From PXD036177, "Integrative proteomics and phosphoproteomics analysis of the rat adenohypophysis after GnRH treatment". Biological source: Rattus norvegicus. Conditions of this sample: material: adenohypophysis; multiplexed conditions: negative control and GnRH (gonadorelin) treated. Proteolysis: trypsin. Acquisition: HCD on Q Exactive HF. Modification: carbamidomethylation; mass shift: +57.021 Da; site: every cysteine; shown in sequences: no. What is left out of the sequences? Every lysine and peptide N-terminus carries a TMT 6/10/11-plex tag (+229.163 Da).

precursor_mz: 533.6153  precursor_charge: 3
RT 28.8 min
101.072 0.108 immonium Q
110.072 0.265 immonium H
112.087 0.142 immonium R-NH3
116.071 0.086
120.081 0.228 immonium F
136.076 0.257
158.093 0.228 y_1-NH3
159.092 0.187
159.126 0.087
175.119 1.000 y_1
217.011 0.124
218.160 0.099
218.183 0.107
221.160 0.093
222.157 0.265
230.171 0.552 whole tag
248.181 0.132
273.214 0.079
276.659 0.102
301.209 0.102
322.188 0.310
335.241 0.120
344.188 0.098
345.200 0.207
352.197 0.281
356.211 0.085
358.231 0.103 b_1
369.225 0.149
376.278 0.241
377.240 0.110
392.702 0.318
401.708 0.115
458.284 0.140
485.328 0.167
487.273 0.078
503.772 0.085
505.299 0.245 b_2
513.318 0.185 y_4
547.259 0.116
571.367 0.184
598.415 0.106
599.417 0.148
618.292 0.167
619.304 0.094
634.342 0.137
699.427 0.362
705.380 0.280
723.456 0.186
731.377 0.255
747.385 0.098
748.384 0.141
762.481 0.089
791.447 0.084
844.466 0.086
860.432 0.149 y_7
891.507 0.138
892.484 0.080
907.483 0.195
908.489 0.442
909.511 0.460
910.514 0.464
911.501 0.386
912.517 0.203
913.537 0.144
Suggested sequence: QFPHSMEPQLR, probability 95%
Formula: C68[13C]4H112N19[15N]O19S | Mass error: +0.2 ppm | Intensity explained: 26% | Bonds covered: 5 of 10